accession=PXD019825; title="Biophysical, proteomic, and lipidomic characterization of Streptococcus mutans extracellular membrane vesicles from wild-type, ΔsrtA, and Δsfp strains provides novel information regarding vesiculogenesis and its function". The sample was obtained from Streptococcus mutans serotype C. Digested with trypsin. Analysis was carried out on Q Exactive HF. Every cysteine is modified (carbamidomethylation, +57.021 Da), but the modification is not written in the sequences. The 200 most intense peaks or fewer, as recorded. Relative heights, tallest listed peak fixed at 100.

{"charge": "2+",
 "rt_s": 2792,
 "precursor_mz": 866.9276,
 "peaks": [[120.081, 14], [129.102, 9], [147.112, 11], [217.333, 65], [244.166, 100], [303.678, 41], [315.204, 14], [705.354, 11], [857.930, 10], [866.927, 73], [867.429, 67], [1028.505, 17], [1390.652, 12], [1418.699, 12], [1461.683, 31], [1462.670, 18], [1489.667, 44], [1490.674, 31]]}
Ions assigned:
y1 +K 147.112
y2 +P 244.166
y3 +A 315.204
y7 705.354
b10 1028.505
b15 1489.667
y1-H2O 129.102
prec-H2O++ 857.930
prec++ 866.927
imm(F) 120.081
prec++ isotope 867.429
b15 isotope 1490.674
ID: ERGLETAVGDEGGFAPK
Assignment confidence: 90%
PTMs: none
Chemical formula: C74H117N21O27
Precursor error: -1.2 ppm
Cleavages seen: 4 of 16
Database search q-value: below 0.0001
Protein match: Enolase (eno, Q8DTS9)
Organism: Streptococcus mutans
Neutral mass: 1731.841 Da